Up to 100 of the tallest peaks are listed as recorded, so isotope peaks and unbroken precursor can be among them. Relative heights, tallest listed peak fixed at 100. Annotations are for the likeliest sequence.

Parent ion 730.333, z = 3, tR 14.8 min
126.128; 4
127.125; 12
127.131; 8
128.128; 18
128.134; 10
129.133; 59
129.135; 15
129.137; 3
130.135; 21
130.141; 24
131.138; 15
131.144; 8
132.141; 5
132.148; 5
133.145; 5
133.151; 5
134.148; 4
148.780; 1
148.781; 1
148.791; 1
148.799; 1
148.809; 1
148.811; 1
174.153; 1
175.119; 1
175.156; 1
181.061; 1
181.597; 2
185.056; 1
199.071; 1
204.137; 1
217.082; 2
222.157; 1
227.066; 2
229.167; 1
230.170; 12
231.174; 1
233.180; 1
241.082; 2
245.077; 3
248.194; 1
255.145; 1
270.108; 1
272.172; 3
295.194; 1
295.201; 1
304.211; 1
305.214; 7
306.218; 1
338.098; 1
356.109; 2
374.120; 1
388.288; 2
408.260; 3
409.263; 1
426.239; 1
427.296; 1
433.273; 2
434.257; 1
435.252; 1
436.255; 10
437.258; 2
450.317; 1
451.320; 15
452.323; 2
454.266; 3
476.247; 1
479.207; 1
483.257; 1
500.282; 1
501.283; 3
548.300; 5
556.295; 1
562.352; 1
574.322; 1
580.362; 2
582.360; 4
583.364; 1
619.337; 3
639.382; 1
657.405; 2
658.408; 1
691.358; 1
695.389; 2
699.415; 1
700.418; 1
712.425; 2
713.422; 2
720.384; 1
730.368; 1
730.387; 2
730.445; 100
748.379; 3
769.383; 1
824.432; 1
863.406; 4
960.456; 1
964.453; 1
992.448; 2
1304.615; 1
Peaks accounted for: {"451.320": "y1 +K[TMTpro]", "580.362": "y2 +E", "695.389": "y3 +D", "824.432": "y4 +E", "433.273": "b1 +[TMTpro]-Q", "548.300": "b2 +D", "619.337": "b3 +A", "748.379": "b4 +E", "863.406": "b5 +D", "992.448": "b6 +E", "562.352": "y2-H2O", "720.384": "a4", "964.453": "a6", "356.109": "int. EDE-H2O", "374.120": "int. EDE", "305.214": "intact tag", "126.128": "tag reporter", "127.125": "tag reporter", "127.131": "tag reporter", "128.128": "tag reporter", "128.134": "tag reporter", "129.133": "tag reporter", "129.135": "tag reporter", "129.137": "tag reporter", "130.135": "tag reporter", "130.141": "tag reporter", "131.138": "tag reporter", "131.144": "tag reporter", "132.141": "tag reporter", "132.148": "tag reporter", "133.145": "tag reporter", "133.151": "tag reporter", "134.148": "tag reporter", "306.218": "intact tag iso1", "452.323": "y1 iso1"}
Matches:
1. [TMTpro]-QDAEDEEDEEDEK[TMTpro] (almost certain, 99%)
Measured neutral mass: 2187.977 Da
Likely interfering peptide: [TMTpro]-EAGEPGDVEPR, charge 2, m/z 730.37; its peaks: y1 175.119, y2 272.172, y4 500.282, b4 691.358, y7 769.383, b7 960.456

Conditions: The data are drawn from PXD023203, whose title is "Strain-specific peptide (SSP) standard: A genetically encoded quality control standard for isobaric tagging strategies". Biological source: Mus musculus. The sample: material: liver; mixed channels: liver from 8 mouse strains (129S1/SvImJ, A/J, C57BL/6J, CAST/EiJ, NOD/ShiLtJ, NZO/HlLtJ, PWK/PhJ, WSB/EiJ). The proteins were cleaved with trypsin. Fragmentation was carried out by HCD, with Orbitrap Eclipse as the instrument.